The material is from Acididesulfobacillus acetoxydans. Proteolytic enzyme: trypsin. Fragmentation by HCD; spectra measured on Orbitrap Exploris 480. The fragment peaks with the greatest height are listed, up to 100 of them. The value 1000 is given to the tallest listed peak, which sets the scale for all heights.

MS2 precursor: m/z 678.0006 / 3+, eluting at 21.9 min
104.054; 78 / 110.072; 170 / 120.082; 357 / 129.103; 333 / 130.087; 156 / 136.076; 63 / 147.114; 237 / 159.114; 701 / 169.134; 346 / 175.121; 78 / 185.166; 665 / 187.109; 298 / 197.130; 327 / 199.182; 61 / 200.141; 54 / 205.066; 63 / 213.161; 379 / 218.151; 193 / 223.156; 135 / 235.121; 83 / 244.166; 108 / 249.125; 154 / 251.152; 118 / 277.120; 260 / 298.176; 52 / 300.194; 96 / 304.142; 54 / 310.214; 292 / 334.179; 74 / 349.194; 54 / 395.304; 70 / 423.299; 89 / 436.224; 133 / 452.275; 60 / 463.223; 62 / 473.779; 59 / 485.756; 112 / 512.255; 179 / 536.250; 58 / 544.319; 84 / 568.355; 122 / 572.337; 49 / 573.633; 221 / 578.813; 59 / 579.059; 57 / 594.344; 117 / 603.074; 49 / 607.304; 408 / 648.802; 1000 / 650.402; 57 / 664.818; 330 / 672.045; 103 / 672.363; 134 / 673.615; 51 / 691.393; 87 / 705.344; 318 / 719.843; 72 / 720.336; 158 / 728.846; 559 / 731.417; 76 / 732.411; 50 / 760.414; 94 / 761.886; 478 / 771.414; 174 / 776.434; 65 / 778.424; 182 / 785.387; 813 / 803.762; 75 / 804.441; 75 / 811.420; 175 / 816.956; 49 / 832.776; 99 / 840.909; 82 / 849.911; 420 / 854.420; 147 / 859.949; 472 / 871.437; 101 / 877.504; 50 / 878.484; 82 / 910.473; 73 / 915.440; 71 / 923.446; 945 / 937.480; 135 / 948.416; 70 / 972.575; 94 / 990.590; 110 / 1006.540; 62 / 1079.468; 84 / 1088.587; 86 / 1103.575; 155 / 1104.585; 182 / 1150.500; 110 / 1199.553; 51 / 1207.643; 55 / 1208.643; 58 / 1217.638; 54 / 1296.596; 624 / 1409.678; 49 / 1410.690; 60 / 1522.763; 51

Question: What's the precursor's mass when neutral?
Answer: 2030.980 Da, calculated as (m/z − 1.00728) × 3.

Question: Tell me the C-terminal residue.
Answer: Arginine (R)

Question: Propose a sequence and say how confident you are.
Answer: SVFELQDNEVPNEERAR
Confidence: confident, 99%
Could also be: none in contention

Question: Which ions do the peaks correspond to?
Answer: imm F = 120.082 | a2 = 159.114 | y1 = 175.121 | b2 = 187.109 | b3 = 334.179 | y7²⁺ = 436.224 | b4 = 463.223 | y8²⁺ = 485.756 | y10²⁺ = 607.304 | y11²⁺ = 664.818 | y12-H2O²⁺ = 719.843 | y12-NH3²⁺ = 720.336 | y12²⁺ = 728.846 | y13²⁺ = 785.387 | y14-H2O²⁺ = 840.909 | y14²⁺ = 849.911 | y7-NH3 = 854.420 | y7 = 871.437 | y15²⁺ = 923.446
Likely interfering peptide: LVSPHGGKLTPVLLPESERADYMAK, 4+, precursor 677.87. Ions: y1 = 147.114 | b2 = 213.161 | y2 = 218.151 | b3 = 300.194 | y3 = 349.194 | y4 = 512.255 | y11 = 1296.596 | y12 = 1409.678 | y13 = 1522.763